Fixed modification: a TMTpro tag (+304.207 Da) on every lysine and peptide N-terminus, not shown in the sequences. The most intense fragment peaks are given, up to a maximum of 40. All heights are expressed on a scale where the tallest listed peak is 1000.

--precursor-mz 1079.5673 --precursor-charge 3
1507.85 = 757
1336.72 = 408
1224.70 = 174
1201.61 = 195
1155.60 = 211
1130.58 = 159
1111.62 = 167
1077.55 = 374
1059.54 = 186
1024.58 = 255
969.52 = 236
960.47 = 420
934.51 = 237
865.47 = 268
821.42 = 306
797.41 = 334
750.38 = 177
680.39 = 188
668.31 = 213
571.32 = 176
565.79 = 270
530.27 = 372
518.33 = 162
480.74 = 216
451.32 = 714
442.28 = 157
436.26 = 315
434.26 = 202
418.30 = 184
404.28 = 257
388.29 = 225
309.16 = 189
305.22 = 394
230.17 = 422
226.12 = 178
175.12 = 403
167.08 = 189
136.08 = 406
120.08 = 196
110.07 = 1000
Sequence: EAEYYVAAVYEHPSVLSPNPLELVSR
Conf.: 0.90
Formula: C142[13C]7H227N33[15N]2O45
Monoisotopic mass: 3235.6726 Da
Error: +2.3 ppm
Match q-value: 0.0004
Source protein: Biotinidase (Btd, Q8CIF4)
Protein positions: 31-56
Peaks accounted for:
1507.85 = 757 (y14)
1336.72 = 408 (?)
1224.70 = 174 (y11)
1201.61 = 195 (b8)
1155.60 = 211 (?)
1130.58 = 159 (b7)
1111.62 = 167 (y10)
1077.55 = 374 (?)
1059.54 = 186 (b6)
1024.58 = 255 (y9)
969.52 = 236 (?)
960.47 = 420 (b5)
934.51 = 237 (?)
865.47 = 268 (?)
821.42 = 306 (?)
797.41 = 334 (b4)
750.38 = 177 (?)
680.39 = 188 (?)
668.31 = 213 (?)
571.32 = 176 (?)
565.79 = 270 (?)
530.27 = 372 (?)
518.33 = 162 (?)
480.74 = 216 (?)
451.32 = 714 (?)
442.28 = 157 (?)
436.26 = 315 (?)
434.26 = 202 (b1)
418.30 = 184 (?)
404.28 = 257 (?)
388.29 = 225 (?)
309.16 = 189 (int(PNP))
305.22 = 394 (tag ion)
230.17 = 422 (?)
226.12 = 178 (?)
175.12 = 403 (y1)
167.08 = 189 (?)
136.08 = 406 (immonium Y)
120.08 = 196 (?)
110.07 = 1000 (immonium H)

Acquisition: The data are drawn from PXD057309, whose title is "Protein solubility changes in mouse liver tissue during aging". The analysed material came from Mus musculus. The sample: run type: fraction series; material: liver; fraction: 48. Digestion: trypsin. The measurements used Orbitrap Exploris 480 as the mass spectrometer and HCD for fragmentation.